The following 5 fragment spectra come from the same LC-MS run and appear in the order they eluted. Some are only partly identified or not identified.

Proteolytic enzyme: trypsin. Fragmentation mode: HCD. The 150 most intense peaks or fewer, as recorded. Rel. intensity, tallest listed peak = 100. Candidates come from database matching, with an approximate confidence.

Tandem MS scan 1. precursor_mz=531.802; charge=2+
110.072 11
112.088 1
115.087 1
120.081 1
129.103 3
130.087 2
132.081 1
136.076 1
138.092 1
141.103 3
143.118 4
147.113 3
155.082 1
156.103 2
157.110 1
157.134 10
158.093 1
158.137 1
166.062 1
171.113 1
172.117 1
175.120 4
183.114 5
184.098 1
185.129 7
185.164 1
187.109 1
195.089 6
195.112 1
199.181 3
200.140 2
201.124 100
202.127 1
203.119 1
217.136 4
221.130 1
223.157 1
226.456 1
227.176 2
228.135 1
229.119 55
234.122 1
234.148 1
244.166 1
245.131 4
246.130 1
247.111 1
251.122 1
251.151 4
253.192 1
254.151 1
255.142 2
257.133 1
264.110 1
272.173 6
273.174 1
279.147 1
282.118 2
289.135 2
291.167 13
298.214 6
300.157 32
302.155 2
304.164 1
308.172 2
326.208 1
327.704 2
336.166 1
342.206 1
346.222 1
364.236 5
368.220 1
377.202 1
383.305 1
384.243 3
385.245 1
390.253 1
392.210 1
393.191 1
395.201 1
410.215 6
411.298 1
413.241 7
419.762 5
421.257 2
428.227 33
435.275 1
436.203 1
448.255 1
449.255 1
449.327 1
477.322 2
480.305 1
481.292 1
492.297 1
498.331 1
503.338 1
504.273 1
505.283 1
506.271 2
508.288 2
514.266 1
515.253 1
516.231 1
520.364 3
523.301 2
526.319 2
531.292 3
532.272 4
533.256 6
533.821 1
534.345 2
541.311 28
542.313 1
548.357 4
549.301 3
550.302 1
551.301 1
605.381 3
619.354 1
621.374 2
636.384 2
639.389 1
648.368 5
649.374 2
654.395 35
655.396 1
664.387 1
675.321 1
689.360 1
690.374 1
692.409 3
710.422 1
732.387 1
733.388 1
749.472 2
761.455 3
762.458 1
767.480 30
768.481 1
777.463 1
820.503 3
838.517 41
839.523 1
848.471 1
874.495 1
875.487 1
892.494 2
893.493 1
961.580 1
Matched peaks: y1 +R at 175.120; y4 +ATT at 448.255; y5 +T at 549.301; y6 +V at 648.368; y7 +L at 761.455; y8 +M at 892.494; b2 +GL at 171.113; b3 +M at 302.155; y1-H2O at 157.110; y1-NH3 at 158.093; a2 at 143.118; imm(R-NH3) at 112.088; y4 iso1 at 449.255; y5 iso1 at 550.302; y5 iso2 at 551.301; y6 iso1 at 649.374; y7 iso1 at 762.458; y8 iso1 at 893.493
Sequence: GLMLVTATTR
Match confidence: 40%

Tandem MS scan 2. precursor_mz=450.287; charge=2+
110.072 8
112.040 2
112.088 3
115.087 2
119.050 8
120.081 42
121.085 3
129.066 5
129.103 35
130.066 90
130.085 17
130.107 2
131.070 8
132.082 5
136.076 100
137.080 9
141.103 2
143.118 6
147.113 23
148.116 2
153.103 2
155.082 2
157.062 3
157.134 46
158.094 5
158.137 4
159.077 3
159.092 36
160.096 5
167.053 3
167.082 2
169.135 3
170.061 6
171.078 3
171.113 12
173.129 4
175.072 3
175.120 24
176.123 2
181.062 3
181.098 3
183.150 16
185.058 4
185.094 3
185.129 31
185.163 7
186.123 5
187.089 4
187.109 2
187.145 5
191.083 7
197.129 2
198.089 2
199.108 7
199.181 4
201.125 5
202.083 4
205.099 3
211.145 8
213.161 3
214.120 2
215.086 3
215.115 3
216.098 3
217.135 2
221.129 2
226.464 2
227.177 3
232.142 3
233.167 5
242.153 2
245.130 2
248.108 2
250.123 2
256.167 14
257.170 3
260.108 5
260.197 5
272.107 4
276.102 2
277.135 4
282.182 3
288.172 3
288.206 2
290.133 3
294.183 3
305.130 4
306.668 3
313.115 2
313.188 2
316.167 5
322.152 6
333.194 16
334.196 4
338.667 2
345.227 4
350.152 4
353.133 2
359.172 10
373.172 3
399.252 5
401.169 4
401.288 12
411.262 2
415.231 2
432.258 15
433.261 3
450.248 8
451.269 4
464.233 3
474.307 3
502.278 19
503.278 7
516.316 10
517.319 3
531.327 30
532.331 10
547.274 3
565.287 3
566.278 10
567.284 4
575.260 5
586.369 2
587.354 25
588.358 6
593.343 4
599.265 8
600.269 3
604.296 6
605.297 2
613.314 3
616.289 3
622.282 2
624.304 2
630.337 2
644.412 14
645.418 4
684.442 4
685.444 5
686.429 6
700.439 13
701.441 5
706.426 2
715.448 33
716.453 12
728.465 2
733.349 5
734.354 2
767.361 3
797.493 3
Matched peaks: y1 +R at 175.120; y2 +G at 232.142; y3 +L at 345.227; y4 +S at 432.258; y5 +V at 531.327; y6 +I at 644.412; y7 +A at 715.448; b2 +AL at 185.129; b3 +A at 256.167; y1-NH3 at 158.094; y2-NH3 at 215.115; y4-NH3 at 415.231; a2 at 157.134; imm(R-NH3) at 112.088; a2 iso1 at 158.137; y1 iso1 at 176.123; b3 iso1 at 257.170; y4 iso1 at 433.261; y5 iso1 at 532.331; y6 iso1 at 645.418; y7 iso1 at 716.453
Sequence: ALAIVSLGR
Match confidence: 98%

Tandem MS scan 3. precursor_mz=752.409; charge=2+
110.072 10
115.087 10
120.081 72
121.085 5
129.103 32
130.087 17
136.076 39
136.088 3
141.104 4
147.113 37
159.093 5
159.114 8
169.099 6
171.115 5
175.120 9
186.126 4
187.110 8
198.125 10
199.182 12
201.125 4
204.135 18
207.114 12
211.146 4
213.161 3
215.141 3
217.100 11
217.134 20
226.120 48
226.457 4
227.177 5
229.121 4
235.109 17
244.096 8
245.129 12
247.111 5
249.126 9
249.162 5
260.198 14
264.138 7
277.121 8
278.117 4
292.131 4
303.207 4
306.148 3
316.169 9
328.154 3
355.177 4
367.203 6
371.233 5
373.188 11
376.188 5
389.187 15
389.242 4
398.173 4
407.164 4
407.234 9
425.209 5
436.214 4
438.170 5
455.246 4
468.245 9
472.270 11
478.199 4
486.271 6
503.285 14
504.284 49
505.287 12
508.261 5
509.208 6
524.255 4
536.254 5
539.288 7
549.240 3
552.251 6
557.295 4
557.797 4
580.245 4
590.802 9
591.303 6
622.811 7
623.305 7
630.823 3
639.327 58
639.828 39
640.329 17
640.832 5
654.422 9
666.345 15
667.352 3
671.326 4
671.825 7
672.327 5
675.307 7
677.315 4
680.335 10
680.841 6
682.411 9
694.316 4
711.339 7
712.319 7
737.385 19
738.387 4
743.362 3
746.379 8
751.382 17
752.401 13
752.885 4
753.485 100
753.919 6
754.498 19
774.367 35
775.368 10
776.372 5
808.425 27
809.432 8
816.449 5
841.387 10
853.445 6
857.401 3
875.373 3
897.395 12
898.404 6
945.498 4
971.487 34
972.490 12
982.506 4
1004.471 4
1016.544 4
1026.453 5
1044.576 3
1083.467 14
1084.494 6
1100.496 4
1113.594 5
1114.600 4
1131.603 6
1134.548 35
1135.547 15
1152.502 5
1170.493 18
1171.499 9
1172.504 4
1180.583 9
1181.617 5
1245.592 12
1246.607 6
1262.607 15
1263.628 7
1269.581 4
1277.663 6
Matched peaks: y1 +K at 147.113; y3 +PY at 407.234; y4 +P at 504.284; y7 +SYV at 853.445; y8 +E at 982.506; y10 +PT at 1180.583; y10^2 at 590.802; y11 +P at 1277.663; y11^2 at 639.327; b2 +LL at 227.177; y1-H2O at 129.103; y1-NH3 at 130.087; y4-H2O at 486.271; y11-NH3^2 at 630.823; a2 at 199.182; PTE internal at 328.154; PTESYV internal at 677.315; imm(Y) at 136.076; y4 iso1 at 505.287; y10^2 iso1 at 591.303; y11^2 iso1 at 639.828; y11^2 iso2 at 640.329; y11^2 iso3 at 640.832
Sequence: LLPPTESYVPPYK
Match confidence: 75%
Looks chimeric with: FSVSGEGEGDATYGK (2+), giving y2 at 204.135; b2 at 235.109; y4 at 468.245; y5 at 539.288; y7 at 711.339; y9 at 897.395; y11 at 1083.467; y12 at 1170.493

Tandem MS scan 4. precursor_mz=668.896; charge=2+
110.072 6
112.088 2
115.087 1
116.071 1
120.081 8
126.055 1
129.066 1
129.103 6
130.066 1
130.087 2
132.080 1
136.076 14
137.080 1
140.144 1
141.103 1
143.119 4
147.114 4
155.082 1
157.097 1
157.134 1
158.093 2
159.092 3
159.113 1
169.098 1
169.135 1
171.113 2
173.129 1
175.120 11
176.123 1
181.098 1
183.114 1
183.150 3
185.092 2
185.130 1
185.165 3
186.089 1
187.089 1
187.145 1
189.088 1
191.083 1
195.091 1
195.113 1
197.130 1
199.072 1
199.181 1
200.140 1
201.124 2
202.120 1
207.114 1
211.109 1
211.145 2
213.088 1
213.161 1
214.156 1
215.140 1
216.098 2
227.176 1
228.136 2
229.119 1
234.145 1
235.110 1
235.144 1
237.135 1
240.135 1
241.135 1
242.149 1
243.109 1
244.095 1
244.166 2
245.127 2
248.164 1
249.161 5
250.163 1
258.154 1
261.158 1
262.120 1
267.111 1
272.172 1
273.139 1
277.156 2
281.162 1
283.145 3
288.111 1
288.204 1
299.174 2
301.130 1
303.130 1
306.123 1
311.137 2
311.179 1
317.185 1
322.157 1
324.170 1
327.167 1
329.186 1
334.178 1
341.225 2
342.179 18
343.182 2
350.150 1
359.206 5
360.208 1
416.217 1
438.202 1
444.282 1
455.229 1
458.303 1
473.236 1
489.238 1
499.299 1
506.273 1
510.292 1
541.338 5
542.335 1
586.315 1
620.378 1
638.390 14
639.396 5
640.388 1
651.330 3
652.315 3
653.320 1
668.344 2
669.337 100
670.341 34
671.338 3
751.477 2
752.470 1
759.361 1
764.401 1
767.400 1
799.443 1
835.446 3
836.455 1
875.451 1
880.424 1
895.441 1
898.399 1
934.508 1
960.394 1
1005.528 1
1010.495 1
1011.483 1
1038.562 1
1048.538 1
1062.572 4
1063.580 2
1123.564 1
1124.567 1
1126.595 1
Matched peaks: none
Sequence: no reliable match

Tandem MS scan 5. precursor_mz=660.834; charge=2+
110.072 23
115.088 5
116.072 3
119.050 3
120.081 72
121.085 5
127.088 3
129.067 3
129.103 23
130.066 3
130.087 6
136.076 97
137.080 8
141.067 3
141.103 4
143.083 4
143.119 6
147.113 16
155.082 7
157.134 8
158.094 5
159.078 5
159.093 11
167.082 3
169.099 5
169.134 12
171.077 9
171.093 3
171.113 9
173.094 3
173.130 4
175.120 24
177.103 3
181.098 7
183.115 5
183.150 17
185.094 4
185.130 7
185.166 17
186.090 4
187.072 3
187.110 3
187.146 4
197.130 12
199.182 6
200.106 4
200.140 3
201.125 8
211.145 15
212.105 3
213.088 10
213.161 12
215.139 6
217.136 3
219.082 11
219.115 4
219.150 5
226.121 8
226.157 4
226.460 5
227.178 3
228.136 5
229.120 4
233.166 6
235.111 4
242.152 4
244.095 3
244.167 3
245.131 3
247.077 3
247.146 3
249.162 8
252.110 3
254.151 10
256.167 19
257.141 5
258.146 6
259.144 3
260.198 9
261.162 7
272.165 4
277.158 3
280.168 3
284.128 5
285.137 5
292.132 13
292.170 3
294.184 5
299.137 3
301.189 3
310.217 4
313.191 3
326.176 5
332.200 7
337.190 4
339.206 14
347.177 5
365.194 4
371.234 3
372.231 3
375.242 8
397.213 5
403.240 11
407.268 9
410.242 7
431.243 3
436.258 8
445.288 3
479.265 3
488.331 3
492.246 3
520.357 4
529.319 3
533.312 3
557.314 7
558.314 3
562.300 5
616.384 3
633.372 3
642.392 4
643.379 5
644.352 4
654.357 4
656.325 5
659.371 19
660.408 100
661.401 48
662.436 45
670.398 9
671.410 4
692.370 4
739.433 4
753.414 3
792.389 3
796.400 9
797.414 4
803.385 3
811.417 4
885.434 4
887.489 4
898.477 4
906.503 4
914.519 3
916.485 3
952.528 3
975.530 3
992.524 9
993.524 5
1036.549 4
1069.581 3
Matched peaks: none
Sequence: unassigned